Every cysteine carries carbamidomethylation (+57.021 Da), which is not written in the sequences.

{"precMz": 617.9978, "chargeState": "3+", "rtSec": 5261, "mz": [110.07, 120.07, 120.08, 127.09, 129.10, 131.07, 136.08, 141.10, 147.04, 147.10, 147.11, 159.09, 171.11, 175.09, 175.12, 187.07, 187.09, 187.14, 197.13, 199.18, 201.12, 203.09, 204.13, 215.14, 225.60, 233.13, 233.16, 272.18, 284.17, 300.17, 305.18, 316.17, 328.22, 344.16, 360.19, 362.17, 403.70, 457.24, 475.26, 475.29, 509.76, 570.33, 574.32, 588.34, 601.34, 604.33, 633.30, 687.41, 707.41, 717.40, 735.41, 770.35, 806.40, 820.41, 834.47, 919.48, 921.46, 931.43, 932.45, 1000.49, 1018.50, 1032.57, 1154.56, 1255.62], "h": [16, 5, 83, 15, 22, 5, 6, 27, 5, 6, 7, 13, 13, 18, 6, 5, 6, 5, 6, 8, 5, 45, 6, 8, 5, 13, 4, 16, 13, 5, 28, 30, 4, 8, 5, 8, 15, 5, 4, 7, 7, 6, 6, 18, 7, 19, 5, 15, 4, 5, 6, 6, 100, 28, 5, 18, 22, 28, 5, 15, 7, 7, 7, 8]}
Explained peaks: 120.08 F immonium; 129.10 y1-H2O; 136.08 Y immonium; 147.11 y1; 197.13 b2; 201.12 y4-NH3++; 204.13 y2; 305.18 y3; 328.22 int TLL; 344.16 int PYT-H2O; 360.19 b3; 362.17 int PYT; 475.26 int PYTL; 475.29 y5; 509.76 y10++; 574.32 b5; 588.34 int PYTLL; 604.33 y6; 687.41 b6; 735.41 int PYTLLF; 820.41 y8; 834.47 b7; 921.46 y9; 1000.49 y10-H2O; 1018.50 y10; 1032.57 b9
Likeliest peptide: VPYTLLFPTSEEGLTGK 99%
Modified residues: none | Matched intensity: 41% | Backbone bonds with an ion: 12 of 16

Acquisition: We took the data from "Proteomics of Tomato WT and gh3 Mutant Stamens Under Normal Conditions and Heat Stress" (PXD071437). Sampled organism(s): Solanum lycopersicum. Sample conditions: strain: Micro-Tom; material: stamens from 10 mm floral buds. Proteins were subjected to digestion with trypsin. MS instrument: Q Exactive.